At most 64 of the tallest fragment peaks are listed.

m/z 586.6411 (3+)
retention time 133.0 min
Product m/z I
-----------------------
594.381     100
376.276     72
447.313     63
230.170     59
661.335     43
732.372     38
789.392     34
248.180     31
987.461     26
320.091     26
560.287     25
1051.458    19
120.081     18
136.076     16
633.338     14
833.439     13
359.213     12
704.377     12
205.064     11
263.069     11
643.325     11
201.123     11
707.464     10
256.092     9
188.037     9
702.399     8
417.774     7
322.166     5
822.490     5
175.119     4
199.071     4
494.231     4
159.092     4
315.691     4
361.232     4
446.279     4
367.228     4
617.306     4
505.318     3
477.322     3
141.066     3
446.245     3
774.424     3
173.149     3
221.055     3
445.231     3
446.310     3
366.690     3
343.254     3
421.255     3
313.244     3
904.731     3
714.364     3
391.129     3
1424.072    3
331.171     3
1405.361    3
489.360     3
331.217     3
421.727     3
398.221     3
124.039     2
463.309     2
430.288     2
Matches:
#1 [TMT6plex]-ESNTAGM[Oxidation]DIFAK[TMT6plex] (confidence 0.99)
PTMs: a TMT 6/10/11-plex tag on the N-terminus, oxidation on M7 and a TMT 6/10/11-plex tag on K12 | Elemental formula: C70[13C]8H126N16[15N]2O25S | Calculated mass: 1756.9071 Da | Error: -3.2 ppm | Intensity explained: 75% | Backbone bonds with an ion: 11 of 11 | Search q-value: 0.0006 | Taxon: Homo sapiens | Residues the ladder does not order: none
Peak annotations: 120.081 imm F, 205.064 internal GM[Oxidation], 230.170 cleaved tag, 263.069 internal M[Oxidation]D, 320.091 internal GM[Oxidation]D, 331.217 a1, 359.213 b1, 376.276 y1, 391.129 internal AGM[Oxidation]D, 430.288 y2-NH3, 446.245 b2, 447.313 y2, 560.287 b3, 594.381 y3, 633.338 a4, 643.325 b4-H2O, 661.335 b4, 704.377 a5, 707.464 y4, 714.364 b5-H2O, 732.372 b5, 789.392 b6, 822.490 y5, 987.461 b8-CH4SO, 1051.458 b8

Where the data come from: Source species: Homo sapiens. Conditions of this sample: material: lung tissue; clinical group: never-smoker lung adenocarcinoma without EGFR or ALK alteration; extract: tryptic peptides, high-pH reversed-phase fraction, global proteome; fraction: 16. The enzyme used for digestion was trypsin. Setup: Q Exactive, HCD.